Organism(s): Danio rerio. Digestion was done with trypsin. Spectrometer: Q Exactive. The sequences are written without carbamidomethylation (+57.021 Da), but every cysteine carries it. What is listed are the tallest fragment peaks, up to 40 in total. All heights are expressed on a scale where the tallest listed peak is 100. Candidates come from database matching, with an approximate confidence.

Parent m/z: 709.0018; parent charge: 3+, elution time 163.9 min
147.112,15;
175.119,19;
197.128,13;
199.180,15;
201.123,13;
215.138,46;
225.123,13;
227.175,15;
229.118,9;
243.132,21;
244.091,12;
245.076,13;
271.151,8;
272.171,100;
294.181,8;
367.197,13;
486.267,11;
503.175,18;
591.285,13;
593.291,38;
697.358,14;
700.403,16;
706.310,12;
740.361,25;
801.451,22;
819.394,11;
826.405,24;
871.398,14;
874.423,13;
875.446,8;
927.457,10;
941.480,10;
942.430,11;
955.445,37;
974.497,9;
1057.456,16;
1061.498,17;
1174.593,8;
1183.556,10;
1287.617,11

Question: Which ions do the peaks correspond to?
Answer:
* 147.112 = y1 +K
* 367.197 = y3 +GY
* 593.291 = y5 +PE
* 740.361 = y6 +F
* 871.398 = y7 +M
* 942.430 = y8 +A
* 1057.456 = y9 +D
* 271.151 = b2 +NR
* 697.358 = b6
* 826.405 = b7 +E
* 955.445 = b8 +E
* 1183.556 = b10 +LD
* 706.310 = y12-NH3^2

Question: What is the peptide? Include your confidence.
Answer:
1. NRPLTDEELDAMFPEGYK, 99%

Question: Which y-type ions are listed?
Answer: y1, y3, y5, y6, y7, y8 and y9.

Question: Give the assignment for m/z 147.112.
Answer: m/z: 147.112 | Ion: y1 | Description: the last residue (K), charge 1+